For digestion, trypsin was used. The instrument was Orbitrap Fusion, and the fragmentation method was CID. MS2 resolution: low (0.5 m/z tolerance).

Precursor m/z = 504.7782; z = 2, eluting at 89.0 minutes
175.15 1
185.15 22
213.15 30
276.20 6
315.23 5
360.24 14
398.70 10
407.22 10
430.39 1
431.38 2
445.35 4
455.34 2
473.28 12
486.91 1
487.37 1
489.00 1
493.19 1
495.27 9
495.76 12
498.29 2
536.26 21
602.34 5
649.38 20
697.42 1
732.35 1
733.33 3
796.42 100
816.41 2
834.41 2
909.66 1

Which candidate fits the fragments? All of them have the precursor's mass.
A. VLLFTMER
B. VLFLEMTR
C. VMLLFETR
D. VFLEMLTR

B = VLFLEMTR.

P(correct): 99%
Annotated peaks: {"175.15": "y1", "185.15": "a2", "213.15": "b2", "276.20": "y2", "360.24": "b3", "398.70": "y6 2+", "407.22": "y3", "445.35": "a4", "473.28": "b4", "495.76": "prec-H2O 2+", "536.26": "y4", "602.34": "b5", "649.38": "y5", "733.33": "b6", "796.42": "y6", "816.41": "b7-H2O", "834.41": "b7"}